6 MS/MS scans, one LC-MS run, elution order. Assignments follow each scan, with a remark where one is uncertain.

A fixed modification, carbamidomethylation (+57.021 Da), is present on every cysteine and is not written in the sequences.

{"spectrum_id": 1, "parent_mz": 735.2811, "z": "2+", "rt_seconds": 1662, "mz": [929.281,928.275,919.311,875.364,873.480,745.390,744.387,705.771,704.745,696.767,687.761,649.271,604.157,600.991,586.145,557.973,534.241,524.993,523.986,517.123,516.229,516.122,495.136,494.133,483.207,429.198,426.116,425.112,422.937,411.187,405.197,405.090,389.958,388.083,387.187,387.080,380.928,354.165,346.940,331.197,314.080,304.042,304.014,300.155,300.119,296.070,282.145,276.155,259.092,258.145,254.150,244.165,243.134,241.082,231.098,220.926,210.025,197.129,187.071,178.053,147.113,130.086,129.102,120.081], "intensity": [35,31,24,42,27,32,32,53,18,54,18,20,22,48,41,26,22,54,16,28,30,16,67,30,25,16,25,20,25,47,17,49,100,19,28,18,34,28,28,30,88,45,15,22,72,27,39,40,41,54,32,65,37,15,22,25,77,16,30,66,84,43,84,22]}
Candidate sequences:
1) EGLELPEDEEEK and an iron(III) ion in place of three protons (+52.911 Da), position not fixed by the fragments: 90%
Peak identities: 129.102 is y1-H2O; 130.086 is y1-NH3; 147.113 is y1; 187.071 is b2; 258.145 is y2-H2O; 276.155 is y2; 282.145 is b3-H2O; 300.155 is b3; 387.187 is y3-H2O; 405.197 is y3; 516.229 is y4-H2O; 534.241 is y4; 649.271 is y5; 875.364 is y7

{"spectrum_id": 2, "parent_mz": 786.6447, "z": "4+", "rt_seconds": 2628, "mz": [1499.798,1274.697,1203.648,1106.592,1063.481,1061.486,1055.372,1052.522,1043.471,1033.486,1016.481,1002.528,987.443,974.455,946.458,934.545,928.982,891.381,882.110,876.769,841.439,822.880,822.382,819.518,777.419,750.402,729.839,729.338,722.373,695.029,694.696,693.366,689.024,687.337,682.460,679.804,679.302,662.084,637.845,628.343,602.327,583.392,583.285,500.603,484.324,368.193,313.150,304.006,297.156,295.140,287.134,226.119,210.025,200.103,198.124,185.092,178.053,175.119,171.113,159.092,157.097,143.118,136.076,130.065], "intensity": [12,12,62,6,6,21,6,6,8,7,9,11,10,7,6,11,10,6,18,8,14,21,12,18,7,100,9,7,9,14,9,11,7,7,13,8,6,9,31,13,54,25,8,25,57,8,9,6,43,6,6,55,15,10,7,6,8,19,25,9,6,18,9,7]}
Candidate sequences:
1) VASGPSPGEGISPQSAQAPQAPGDNHVVPVLR and an aluminium ion in place of three protons (+23.958 Da), position not fixed by the fragments: 40%
Peak identities: 143.118 is a2; 171.113 is b2; 175.119 is y1; 226.119 is int(APG); 287.134 is int(QSA); 295.140 is int(SPQ-H2O); 297.156 is b4-H2O; 313.150 is int(SPQ); 368.193 is int(AQAP); 484.324 is y4; 583.285 is int(PQSAQA); 583.392 is y5; 628.343 is y12-H2O^2; 682.460 is y6; 819.518 is y7

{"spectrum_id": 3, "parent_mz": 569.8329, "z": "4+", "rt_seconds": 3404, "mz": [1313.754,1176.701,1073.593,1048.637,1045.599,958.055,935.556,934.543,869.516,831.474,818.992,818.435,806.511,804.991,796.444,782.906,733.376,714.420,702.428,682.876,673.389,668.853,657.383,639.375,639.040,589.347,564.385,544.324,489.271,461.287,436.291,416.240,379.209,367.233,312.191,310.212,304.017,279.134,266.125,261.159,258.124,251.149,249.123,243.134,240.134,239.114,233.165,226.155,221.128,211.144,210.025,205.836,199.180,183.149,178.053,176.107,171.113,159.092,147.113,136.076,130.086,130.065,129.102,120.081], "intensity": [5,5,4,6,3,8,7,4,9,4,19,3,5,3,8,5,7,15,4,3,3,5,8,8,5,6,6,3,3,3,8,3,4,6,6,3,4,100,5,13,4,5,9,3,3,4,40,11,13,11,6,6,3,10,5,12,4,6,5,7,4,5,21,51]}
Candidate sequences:
1) IFTPLLHQIELEKPKPIPY: 80%
Peak identities: 120.081 is imm. F; 136.076 is imm. Y; 183.149 is int(PL-CO); 211.144 is int(PL); 221.128 is int(FT-CO); 226.155 is int(KP); 233.165 is a2; 243.134 is int(IE); 249.123 is int(FT); 251.149 is int(LH); 261.159 is b2; 266.125 is int(HQ); 279.134 is y2; 312.191 is int(TPL); 379.209 is int(LHQ); 436.291 is int(PKPI); 461.287 is int(PLLH); 489.271 is y4; 589.347 is int(PLLHQ); 639.040 is y16^3; 639.375 is y16^3 13C; 702.428 is int(PLLHQI); 714.420 is y6; 796.444 is y13^2; 934.543 is b16-NH3^2; 958.055 is y16^2; 1073.593 is y18-NH3^2

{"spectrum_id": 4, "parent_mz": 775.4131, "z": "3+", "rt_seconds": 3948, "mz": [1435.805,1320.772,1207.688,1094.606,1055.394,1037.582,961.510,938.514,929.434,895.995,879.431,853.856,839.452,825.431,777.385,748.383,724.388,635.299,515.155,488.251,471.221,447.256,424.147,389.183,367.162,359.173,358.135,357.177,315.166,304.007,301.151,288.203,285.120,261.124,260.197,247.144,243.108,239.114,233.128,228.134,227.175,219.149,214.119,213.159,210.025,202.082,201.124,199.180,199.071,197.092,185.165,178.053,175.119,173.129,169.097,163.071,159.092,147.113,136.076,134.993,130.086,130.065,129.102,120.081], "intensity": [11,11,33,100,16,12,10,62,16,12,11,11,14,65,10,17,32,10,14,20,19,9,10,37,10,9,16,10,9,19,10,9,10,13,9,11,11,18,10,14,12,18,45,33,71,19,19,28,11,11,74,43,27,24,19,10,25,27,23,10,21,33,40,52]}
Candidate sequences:
1) VNSTMLNQDLIGVLTGNQHLR at M+1: 99%
Mods: none | Formula: C98H167N31O32S | Theoretical neutral mass: 2322.2114 Da
Peak identities: 175.119 is y1; 197.092 is b2-NH3; 214.119 is b2; 288.203 is y2; 301.151 is b3; 357.177 is int(QDL); 358.135 is int(NQD); 359.173 is int(MLN); 471.221 is int(LNQD); 724.388 is y6; 825.431 is y7; 839.452 is y15^2; 895.995 is y16^2; 938.514 is y8; 961.510 is y17^2; 1037.582 is y9; 1094.606 is y10; 1207.688 is y11; 1320.772 is y12; 1435.805 is y13

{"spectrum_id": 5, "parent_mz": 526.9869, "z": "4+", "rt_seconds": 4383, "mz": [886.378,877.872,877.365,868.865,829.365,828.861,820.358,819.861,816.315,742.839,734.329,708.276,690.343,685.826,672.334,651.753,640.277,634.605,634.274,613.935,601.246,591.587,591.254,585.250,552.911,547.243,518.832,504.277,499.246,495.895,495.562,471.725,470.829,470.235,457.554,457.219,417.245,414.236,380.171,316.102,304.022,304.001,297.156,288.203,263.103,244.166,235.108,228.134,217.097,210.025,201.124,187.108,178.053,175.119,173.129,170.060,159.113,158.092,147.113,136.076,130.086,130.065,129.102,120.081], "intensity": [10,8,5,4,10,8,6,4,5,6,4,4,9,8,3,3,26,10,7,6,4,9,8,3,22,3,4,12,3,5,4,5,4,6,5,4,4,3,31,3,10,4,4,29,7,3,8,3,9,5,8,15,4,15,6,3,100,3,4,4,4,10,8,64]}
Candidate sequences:
1) SVFDGDDLMVQGLGESELR with a potassium ion in place of a proton (+37.956 Da) (unlocalised): 90%
Peak identities: 120.081 is imm. F; 158.092 is y1-NH3; 159.113 is a2; 175.119 is y1; 187.108 is b2; 228.134 is int(VQ); 235.108 is int(FD-CO); 263.103 is int(FD); 288.203 is y2; 417.245 is y3; 504.277 is y4; 672.334 is y6-H2O; 690.343 is y6; 734.329 is y13-NH3^2; 742.839 is y13^2; 819.861 is y15-H2O^2; 820.358 is y15-NH3^2; 828.861 is y15^2; 829.365 is y15^2 13C; 877.365 is y16-H2O^2; 877.872 is y16-NH3^2; 886.378 is y16^2

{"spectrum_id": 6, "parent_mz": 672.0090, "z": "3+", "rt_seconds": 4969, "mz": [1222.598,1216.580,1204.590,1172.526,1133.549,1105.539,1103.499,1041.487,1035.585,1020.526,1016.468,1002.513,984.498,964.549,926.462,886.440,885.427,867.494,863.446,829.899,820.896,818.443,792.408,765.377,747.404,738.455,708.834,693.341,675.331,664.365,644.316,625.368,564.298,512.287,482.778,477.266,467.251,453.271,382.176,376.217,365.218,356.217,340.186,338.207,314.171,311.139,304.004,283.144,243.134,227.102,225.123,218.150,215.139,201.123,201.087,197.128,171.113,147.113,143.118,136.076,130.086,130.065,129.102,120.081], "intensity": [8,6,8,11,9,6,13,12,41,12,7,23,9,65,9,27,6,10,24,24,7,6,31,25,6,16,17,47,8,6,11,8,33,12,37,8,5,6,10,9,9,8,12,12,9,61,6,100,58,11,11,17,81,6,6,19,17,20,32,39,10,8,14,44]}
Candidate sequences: no peptide assigned

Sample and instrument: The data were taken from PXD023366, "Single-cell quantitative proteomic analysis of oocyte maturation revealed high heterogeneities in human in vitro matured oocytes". In terms of species, the sample is from Homo sapiens. Single oocytes lysed in RapiGest, reduced with DTT, alkylated with iodoacetamide, digested with trypsin, desalted on StageTips; label-free LC-MS/MS on a Q Exactive HF. The sample: material: oocyte (single cell); time: germinal vesicle stage; treatment: none (immature). Enzymatic digestion was performed using trypsin. Spectra from Q Exactive HF, fragmentation method HCD.